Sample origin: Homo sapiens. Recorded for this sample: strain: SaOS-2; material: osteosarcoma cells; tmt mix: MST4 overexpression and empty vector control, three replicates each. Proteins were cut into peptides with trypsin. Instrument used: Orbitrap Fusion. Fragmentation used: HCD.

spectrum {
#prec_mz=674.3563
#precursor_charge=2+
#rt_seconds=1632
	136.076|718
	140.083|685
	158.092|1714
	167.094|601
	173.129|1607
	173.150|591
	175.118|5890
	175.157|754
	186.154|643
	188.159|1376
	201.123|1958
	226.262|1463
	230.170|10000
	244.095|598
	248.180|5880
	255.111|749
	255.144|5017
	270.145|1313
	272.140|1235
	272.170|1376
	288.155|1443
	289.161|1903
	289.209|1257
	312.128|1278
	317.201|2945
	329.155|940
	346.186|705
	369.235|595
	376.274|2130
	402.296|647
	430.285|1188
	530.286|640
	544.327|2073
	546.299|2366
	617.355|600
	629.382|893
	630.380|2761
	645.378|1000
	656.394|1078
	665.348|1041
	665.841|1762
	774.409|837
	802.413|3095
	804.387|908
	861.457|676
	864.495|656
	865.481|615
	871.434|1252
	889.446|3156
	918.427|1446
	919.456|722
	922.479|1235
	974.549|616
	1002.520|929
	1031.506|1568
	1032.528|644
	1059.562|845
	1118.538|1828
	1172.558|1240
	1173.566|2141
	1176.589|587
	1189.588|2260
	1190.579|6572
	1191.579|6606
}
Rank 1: [TMT6plex]-SLNEESLGNR 99%
Modifications: a TMT 6/10/11-plex tag on the N-terminus
Elemental formula: C52[13C]4H95N16[15N]O21
Calculated monoisotopic mass: 1346.6993 Da
Precursor mass error: -0.9 ppm
Bonds covered: 8 of 9
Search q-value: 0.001
Source protein: Eukaryotic translation initiation factor 4B (EIF4B, P23588)
Protein positions: 155-164
Protein's organism: Homo sapiens
Measured neutral mass: 1346.698 Da
Specificity: one end was not made by the enzyme
Identified fragments:
  158.09 y1-NH3
  175.12 y1
  230.17 whole tag
  272.14 y2-NH3
  289.16 y2
  289.21 a1
  317.20 b1
  329.16 y3-NH3
  346.19 y3
  402.30 a2
  430.29 b2
  544.33 b3
  546.30 y5
  665.35 prec-H2O++
  665.84 prec-NH3++
  802.41 b5
  804.39 y7
  871.43 b6-H2O
  889.45 b6
  918.43 y8
  1002.52 b7
  1031.51 y9
  1059.56 b8